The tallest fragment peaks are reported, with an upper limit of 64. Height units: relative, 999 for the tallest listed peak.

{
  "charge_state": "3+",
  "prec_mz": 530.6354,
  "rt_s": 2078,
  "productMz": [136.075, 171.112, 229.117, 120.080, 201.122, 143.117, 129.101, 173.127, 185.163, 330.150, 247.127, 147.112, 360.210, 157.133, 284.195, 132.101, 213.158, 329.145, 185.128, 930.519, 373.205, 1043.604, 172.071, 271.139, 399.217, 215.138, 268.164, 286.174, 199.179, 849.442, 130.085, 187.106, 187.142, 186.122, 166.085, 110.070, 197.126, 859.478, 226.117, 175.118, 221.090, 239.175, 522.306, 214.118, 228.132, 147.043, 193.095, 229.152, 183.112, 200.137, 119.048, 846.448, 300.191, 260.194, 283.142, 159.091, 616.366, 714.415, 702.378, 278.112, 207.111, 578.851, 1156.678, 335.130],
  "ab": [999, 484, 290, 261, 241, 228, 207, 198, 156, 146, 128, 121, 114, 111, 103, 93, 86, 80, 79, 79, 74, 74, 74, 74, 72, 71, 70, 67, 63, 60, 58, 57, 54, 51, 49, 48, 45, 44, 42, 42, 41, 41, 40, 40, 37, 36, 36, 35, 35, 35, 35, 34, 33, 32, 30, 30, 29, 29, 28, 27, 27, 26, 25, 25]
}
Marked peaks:
m/z 147.112: y1 +K
m/z 260.194: y2 +I
m/z 616.366: y5 +ELN
m/z 859.478: y7 +DK
m/z 930.519: y8 +A
m/z 1043.604: y9 +L
m/z 522.306: y9++
m/z 1156.678: y10 +I
m/z 578.851: y10++
m/z 221.090: b2 +YG
m/z 335.130: b3 +N
m/z 846.448: b8
m/z 129.101: y1-H2O
m/z 130.085: y1-NH3
m/z 193.095: a2
m/z 271.139: internal GNV
m/z 136.075: imm. Y
Peptide call: YGNVILADKELNIK (possible); or YGNVILADKELNLK (possible)
Measured neutral mass: 1588.884 Da

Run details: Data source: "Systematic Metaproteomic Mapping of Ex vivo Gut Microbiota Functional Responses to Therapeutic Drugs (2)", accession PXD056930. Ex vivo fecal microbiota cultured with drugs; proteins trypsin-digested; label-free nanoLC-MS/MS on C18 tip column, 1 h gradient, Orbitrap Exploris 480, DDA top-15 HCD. Sample details: organism: human gut metagenome; material: feces (ex vivo cultured gut microbiota). Proteins were subjected to digestion with trypsin. Instrument: Orbitrap Exploris 480, HCD.